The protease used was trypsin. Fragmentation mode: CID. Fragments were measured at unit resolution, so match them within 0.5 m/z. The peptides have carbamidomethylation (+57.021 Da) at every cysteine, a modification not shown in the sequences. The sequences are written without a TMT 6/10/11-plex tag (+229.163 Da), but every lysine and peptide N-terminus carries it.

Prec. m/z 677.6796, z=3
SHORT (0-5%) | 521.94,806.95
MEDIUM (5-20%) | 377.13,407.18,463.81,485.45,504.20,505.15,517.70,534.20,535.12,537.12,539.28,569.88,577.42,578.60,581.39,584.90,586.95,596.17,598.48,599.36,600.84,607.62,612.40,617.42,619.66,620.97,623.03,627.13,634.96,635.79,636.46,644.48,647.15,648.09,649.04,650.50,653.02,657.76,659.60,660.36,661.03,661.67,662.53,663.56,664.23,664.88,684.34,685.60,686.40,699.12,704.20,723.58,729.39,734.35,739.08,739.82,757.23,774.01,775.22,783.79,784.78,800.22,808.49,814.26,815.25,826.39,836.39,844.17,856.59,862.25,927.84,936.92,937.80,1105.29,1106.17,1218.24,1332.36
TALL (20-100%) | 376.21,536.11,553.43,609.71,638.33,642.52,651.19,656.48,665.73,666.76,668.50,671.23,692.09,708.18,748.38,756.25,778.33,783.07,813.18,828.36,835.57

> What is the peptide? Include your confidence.
EDFLQGGEIGGYCK - 99%

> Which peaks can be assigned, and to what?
[(376.21, "y1+"), (377.13, "y1+ 13C"), (407.18, "y5++"), (463.81, "y6++"), (536.11, "y2+"), (537.12, "y2+ 13C"), (553.43, "b8++"), (600.84, "b9-H2O++"), (609.71, "b9++"), (638.33, "b10++"), (657.76, "b11-H2O++"), (699.12, "y3+"), (734.35, "b4+"), (748.38, "b12++"), (756.25, "y4+"), (757.23, "y4+ 13C"), (813.18, "y5+"), (814.26, "y5+ 13C"), (862.25, "b5+"), (1105.29, "b8+"), (1106.17, "b8+ 13C")]